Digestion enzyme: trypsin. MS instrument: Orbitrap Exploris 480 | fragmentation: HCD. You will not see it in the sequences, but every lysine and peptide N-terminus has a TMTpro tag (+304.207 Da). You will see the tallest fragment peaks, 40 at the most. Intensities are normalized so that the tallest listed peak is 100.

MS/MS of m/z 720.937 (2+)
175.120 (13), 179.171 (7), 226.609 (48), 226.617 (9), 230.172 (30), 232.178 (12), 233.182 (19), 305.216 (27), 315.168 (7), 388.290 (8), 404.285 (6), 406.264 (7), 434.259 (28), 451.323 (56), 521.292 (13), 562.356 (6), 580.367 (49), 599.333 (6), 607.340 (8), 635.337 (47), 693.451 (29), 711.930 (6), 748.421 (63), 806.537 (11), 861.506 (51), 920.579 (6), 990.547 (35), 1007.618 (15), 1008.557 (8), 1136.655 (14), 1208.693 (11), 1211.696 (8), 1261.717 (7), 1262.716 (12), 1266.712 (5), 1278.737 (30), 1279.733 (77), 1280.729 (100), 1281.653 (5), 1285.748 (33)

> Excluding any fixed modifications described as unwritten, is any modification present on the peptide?
Nope.

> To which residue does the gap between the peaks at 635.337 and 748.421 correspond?
Here the gap is 113.084, a match for leucine or isoleucine (L/I) with its residue mass of 113.084.

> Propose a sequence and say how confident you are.
ESNLIEK [99%]

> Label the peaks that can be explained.
cleaved tag = 305.22, int. SNL = 315.17, a1 = 406.26, b1 = 434.26, y1 = 451.32, b2 = 521.29, y2-H2O = 562.36, y2 = 580.37, a3 = 607.34, b3 = 635.34, y3 = 693.45, p-H2O^2 = 711.93, b4 = 748.42, y4 = 806.54, b5 = 861.51, y5 = 920.58, b6 = 990.55, y6 = 1007.62

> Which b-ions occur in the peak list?
b1, b2, b3, b4, b5 and b6.